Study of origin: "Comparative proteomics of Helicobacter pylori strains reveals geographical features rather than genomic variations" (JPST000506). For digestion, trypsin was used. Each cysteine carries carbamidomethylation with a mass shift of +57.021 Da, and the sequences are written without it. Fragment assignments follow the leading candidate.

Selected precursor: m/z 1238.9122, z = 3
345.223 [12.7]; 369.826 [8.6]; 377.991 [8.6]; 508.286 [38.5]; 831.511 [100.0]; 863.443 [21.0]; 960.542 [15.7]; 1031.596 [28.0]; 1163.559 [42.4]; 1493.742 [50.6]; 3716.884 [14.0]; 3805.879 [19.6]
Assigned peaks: 345.223 is y3 +LGR, 508.286 is y4 +Y, 831.511 is y7 +PLL, 960.542 is y8 +E, 1031.596 is y9 +A, 1493.742 is y12 +WEM[+15.9949], 863.443 is b9, 1163.559 is b11 +WN
Possible peptides: {"DGLNHAAAIWNPEGDM[+15.9949]GDVEIWEM[+15.9949]AEPLLYLGR": "fairly confident"}
Modified residues: oxidation on M16 and oxidation on M24; Precursor error: +0.5 ppm; Cleavages seen: 8 of 32; Order not shown by the fragments: D1-I9, W10-N11, P12-I21, W22-M24, P27-L29, L31-R33